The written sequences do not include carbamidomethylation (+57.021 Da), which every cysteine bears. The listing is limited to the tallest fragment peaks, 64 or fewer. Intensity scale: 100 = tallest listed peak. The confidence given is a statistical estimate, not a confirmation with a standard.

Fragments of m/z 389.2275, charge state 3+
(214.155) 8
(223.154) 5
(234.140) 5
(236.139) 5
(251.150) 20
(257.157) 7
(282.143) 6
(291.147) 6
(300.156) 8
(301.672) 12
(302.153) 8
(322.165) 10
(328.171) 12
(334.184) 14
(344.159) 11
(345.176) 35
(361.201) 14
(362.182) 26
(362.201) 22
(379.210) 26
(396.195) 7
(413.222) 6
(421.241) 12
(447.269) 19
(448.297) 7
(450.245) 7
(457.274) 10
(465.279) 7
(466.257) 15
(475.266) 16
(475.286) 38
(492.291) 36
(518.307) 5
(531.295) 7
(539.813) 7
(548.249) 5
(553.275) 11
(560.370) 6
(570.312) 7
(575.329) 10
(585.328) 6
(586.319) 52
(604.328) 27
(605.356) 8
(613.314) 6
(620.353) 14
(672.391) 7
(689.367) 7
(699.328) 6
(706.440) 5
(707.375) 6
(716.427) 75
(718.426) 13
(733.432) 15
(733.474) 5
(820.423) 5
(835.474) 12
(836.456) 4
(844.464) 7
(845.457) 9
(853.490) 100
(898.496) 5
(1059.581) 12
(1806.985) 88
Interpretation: AQLHLQLQSK (prob. 0.85); something unlisted (prob. 0.15)
Theoretical neutral mass: 1164.6615 Da | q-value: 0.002 | Protein match: Alpha-soluble NSF attachment protein (Napa, Q9DB05) | Observed mass: 1164.661 Da
Ion assignments:
345.176 y3-NH3
362.201 y3
379.210 int(QLH)
450.245 b4
457.274 y4-H2O
475.286 y4
492.291 int(QLHL)
585.328 y5-H2O
586.319 y5-NH3
716.427 y6
835.474 y7-H2O
836.456 y7-NH3
853.490 y7

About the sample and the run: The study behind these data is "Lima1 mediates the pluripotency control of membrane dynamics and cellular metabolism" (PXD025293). The sample originates from Mus musculus. Recorded for this sample: treatment: proximity-dependent biotinylation of Lima1 interactors; extract: anti-biotin antibody enrichment of biotinylated peptides. The enzyme used for digestion was trypsin. The mass spectrometer used for acquisition was timsTOF Pro. Fragment peaks have been charge-reduced to 1+ wherever their charge could be determined.